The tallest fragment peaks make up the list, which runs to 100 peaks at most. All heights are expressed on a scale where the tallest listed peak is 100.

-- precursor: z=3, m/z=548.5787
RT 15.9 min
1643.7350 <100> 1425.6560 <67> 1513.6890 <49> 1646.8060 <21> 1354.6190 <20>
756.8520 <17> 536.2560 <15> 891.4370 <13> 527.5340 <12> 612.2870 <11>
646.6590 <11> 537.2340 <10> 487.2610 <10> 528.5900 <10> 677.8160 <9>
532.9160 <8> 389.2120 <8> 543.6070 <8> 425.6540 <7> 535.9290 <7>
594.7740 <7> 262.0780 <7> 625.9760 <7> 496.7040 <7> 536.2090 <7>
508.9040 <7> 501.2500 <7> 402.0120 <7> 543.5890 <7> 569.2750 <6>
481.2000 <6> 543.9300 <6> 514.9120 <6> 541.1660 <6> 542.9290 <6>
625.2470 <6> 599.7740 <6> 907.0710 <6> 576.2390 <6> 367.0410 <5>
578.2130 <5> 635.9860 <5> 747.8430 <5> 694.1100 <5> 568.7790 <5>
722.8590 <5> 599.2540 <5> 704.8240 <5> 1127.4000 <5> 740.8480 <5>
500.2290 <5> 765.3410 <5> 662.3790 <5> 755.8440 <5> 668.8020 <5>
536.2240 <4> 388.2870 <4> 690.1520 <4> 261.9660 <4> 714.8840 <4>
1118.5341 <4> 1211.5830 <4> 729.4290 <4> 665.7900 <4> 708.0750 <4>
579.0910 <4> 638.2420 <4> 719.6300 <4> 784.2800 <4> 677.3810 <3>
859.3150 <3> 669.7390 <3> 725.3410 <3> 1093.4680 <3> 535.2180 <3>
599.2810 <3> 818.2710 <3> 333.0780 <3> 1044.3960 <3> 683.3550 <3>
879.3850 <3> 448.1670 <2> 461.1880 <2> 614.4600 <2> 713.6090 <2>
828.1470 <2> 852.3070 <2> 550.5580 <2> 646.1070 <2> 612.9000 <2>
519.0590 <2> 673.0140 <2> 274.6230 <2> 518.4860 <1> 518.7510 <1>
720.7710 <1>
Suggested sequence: MSAMSSASDN(deam)ASDLKK
Confidence in the match: 25%
Could also be: something else 75%
Identified fragments: 388.2870 is y3; 568.7790 is y11++; 612.2870 is y12++; 668.8020 is y13-H2O++; 677.8160 is y13++; 704.8240 is y14-NH3++; 747.8430 is y15-H2O++; 756.8520 is y15++; 891.4370 is y8; 1118.5341 is y11-H2O; 1354.6190 is y13; 1425.6560 is y14; 1643.7350 is prec

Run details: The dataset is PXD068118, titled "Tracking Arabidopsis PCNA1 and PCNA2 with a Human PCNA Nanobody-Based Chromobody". Material from Arabidopsis thaliana was analysed. Recorded for this sample: material: flower buds; genotype: pPCNA1-PCNA1-TagRFP expressing; treatment: pull-down with RFP-Trap; extract: formaldehyde cross-linked RFP-Trap immunoprecipitate. Digested with trypsin. Instrument used: timsTOF Pro 2.